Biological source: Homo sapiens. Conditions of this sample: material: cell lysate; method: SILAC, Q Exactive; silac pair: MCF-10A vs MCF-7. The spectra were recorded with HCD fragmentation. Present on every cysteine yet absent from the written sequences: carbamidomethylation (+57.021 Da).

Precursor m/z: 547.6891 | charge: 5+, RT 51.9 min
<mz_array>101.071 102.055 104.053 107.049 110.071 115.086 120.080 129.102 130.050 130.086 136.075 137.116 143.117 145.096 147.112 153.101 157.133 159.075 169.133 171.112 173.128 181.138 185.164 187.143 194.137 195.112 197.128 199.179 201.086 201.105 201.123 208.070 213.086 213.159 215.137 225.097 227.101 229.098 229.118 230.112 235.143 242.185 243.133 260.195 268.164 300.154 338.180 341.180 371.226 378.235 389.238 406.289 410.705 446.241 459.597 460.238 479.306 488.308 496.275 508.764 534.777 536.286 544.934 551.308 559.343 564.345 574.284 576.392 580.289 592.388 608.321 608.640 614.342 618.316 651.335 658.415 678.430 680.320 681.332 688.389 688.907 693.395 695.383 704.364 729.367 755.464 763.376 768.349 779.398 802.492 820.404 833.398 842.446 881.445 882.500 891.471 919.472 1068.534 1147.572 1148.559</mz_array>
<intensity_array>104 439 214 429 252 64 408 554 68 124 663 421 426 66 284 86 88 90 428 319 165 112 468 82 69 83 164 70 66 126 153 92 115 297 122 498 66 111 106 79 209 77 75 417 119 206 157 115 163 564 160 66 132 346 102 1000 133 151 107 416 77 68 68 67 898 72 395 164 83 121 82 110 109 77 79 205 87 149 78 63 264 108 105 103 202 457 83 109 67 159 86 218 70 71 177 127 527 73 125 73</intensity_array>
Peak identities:
460.238,b9 2+
559.343,y5
136.075,Imm-Y
378.235,y7 2+
129.102,y1-H2O
919.472,b9
225.097,b2
755.464,y7
102.055,Imm-E
169.133,int VP-CO
143.117,int LG-CO
260.195,y2
508.764,b10 2+
574.284,b11 2+
171.112,int LG
147.112,y1
110.071,Imm-H
104.053,Imm-M
300.154,int AVE
658.415,y6
173.128,int SL-CO
197.128,int VP
371.226,y3-H2O
389.238,y3
338.180,b3
201.123,int SL
488.308,y4
680.320,b13 2+
410.705,b8 2+
891.471,a9
201.105,int PM-CO
1147.572,b11
130.086,y1-NH3
215.137,int LE-CO
268.164,int PVA
341.180,int PDK
213.086,int PD
229.098,int PM
496.275,int PVAVE
229.118,int VE
820.404,b8
763.376,b7
242.185,y2-H2O
243.133,int LE
227.101,int EP
688.389,y12 2+
Leading candidate: SHLGRPDGVPMPDKYSLEPVAVELK (0.99)
Modified residues: none; Error: -2.5 ppm; Organism: Homo sapiens; Observed mass: 2733.409 Da; Order taken from the database: S1-H2, G4-D7, P12-D13, K14-E18